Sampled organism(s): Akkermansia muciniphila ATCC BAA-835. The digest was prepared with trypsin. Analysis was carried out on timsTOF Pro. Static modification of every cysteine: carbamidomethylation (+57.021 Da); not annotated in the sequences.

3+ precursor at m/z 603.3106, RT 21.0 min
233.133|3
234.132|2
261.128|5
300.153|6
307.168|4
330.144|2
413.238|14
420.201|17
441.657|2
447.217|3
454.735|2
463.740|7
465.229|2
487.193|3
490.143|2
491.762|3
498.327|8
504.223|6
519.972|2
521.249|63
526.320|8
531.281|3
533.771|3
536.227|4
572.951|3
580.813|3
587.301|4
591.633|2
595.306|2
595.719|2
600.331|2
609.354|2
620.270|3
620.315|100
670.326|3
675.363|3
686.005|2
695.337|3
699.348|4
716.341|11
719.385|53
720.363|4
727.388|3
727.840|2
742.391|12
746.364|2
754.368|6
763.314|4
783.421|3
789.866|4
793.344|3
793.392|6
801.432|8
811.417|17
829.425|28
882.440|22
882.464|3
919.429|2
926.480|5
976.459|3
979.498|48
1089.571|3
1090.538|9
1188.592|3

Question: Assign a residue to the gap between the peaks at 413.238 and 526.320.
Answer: It works out to 113.082, which fits leucine or isoleucine (L/I) (residue mass 113.084).

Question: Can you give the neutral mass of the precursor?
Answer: By the relation M = (m/z − 1.00728) × 3, M is 1806.910 Da.

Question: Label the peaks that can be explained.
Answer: y3 +NMR (420.201), y4 +T (521.249), y4++ (261.128), y5 +V (620.315), y6 +V (719.385), y7 +Y (882.440), y8 +P (979.498), y9++ +S (533.771), b4 (413.238), b5 +I (526.320), b7 +TD (742.391), b8 +S (829.425), b9 +P (926.480), y4-NH3 (504.223), b6-H2O (609.354), b8-H2O (811.417), a5 (498.327), a8 (801.432), int(GIE) (300.153)

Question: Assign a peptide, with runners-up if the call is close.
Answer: IGIEITDSPYVVTNMR
Confidence: 99%

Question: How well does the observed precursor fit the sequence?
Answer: With a calculated m/z of 603.3135, the error comes to -4.8 ppm.